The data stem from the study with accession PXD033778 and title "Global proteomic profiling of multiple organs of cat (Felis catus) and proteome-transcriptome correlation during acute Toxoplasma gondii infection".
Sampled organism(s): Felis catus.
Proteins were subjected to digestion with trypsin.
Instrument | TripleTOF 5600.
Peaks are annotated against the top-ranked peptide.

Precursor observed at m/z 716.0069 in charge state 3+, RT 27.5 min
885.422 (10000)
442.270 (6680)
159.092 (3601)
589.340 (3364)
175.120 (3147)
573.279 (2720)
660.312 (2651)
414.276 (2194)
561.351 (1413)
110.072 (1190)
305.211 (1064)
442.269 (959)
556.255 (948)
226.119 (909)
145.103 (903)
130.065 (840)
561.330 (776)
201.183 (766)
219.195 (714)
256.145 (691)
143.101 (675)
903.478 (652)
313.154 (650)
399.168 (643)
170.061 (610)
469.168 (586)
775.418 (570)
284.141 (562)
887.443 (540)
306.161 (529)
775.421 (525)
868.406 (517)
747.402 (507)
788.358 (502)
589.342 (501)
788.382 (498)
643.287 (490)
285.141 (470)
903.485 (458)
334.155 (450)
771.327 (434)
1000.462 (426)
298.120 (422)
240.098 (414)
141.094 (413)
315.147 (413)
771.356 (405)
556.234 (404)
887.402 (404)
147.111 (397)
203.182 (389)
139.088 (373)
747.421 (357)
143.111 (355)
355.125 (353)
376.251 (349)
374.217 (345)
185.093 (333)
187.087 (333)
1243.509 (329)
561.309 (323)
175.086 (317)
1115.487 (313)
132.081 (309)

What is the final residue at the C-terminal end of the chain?
R (arginine).

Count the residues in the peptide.
14 residues long.

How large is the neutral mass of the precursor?
First m/z − 1.00728, then × 3: 2144.999 Da.

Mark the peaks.
175.120 -> y1; 573.279 -> y4; 660.312 -> y5; 788.358 -> y6; 885.422 -> y7; 1000.462 -> y8; 1115.487 -> y9; 442.270 -> b1; 589.340 -> b2; 775.418 -> b3; 903.478 -> b4; 556.255 -> y4-17; 643.287 -> y5-17; 771.356 -> y6-17; 868.406 -> y7-17; 414.276 -> a1; 561.351 -> a2; 747.421 -> a3; 185.093 -> int(SP); 226.119 -> int(PQ); 256.145 -> int(PW-28); 284.141 -> int(PW); 306.161 -> int(FW-28); 315.147 -> int(WQ); 334.155 -> int(FW); 399.168 -> int(PWD); 110.072 -> imm(H); 159.092 -> imm(W); 305.211 -> whole tag

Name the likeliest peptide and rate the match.
(+304.21)-HFWQQDDPQSPWDR
Match probability: 0.99

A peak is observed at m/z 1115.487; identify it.
mz=1115.487; ion=y9; description=the last 9 residues (DDPQSPWDR), charge 1+